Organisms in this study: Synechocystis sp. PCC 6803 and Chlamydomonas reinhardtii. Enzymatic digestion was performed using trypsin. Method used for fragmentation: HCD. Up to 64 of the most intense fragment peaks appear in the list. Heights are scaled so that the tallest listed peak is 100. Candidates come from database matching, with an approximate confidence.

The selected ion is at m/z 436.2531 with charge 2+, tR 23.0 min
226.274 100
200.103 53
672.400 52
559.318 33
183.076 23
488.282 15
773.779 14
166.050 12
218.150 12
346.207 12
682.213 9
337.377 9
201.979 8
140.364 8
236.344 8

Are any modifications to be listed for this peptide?
No modification to report.

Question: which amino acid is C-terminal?
Lysine [K].

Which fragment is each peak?
y2 = 218.150, y3 = 346.207, y5 = 488.282, y6 = 559.318, y7 = 672.400, b2 = 200.103, b2-NH3 = 183.076

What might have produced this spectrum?
AQLAAAQAK
ID confidence: confident

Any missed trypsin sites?
None present.